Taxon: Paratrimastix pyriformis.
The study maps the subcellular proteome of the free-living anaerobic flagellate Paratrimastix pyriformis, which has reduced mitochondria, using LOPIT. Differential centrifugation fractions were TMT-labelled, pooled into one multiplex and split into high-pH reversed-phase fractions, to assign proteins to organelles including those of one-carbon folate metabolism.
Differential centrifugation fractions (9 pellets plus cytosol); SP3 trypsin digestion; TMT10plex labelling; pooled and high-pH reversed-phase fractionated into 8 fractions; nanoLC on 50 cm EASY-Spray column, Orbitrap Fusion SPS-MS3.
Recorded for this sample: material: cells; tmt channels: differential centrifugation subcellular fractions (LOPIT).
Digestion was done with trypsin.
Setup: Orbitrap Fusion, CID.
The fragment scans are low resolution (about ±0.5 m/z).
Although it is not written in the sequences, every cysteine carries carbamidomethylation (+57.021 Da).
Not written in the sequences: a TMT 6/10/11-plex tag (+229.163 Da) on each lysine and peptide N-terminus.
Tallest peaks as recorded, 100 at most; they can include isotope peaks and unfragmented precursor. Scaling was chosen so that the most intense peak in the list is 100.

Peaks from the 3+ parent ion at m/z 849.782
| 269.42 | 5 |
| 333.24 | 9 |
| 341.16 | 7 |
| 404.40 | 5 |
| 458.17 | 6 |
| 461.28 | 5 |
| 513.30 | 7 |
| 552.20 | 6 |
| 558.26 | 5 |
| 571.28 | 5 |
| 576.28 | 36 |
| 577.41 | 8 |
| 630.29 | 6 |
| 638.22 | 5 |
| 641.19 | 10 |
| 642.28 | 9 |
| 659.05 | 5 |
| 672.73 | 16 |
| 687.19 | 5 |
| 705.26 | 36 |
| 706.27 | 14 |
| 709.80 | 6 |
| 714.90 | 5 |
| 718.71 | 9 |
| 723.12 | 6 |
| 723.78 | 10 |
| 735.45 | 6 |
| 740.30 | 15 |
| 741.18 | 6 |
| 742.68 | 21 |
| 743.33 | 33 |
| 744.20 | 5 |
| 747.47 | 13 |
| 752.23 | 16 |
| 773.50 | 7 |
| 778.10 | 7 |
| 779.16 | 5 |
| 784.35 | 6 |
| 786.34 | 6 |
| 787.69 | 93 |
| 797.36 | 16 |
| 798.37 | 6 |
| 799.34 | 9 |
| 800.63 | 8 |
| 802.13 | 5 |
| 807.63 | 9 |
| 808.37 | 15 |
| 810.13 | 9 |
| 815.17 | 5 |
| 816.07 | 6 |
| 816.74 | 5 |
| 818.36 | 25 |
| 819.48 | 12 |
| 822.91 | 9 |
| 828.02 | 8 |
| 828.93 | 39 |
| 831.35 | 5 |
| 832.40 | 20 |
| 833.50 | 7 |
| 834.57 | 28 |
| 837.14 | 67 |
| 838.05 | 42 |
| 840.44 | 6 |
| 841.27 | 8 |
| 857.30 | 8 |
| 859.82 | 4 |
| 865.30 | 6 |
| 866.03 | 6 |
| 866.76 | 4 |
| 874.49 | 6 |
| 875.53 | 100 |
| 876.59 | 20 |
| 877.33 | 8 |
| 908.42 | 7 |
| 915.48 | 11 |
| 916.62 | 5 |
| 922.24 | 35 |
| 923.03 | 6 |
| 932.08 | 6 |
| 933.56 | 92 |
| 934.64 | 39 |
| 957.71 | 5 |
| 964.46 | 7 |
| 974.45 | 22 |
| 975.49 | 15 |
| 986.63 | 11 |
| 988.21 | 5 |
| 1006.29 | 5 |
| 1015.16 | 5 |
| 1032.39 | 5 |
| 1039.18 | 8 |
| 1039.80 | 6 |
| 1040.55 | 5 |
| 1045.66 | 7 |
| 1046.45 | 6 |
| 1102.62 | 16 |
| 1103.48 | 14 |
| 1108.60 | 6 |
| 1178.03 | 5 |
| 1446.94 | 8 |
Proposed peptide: LQYLSVPAGDATGAVGIEN(+0.98)GAGTR
Probability: 95%
Other candidates: none in contention
Modifications: deamidation on N19 | Chemical formula: C107[13C]4H180N29[15N]O38 | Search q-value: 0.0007 | From protein: Choice-of-anchor D domain (PAPYR_2452, A0ABQ8URC5) | Taxon: Paratrimastix pyriformis | Observed mass: 2546.324 Da | Stretches of unproven order: L1-Q2, Y3-L4, P7-T12, G22-R24
Fragment annotation: y3 +GTR 333.24; y4 +A 404.40; y5 +G 461.28; y6 +N(+0.98) 576.28; y7 +E 705.26; y8 +I 818.36; y9 +G 875.53; y10 +V 974.45; y11 +A 1045.66; y12 +G 1102.62; y18^2 808.37; y22^2 1039.18; b4 747.47; b5 +S 834.57; b6 +V 933.56; b13^2 752.23; b14^2 +A 787.69; b15^2 +V 837.14; b17^2 +GI 922.24; b18^2 +E 986.63; y6-H2O 558.26; b6-H2O 915.48; y16^2 or b12^2 723.78; y19^2 or y9-H2O 857.30; y6+i 577.41; y7+i 706.27; y8+i 819.48; y9+i 876.59; b6+i 934.64; y10+i 975.49; y12+i 1103.48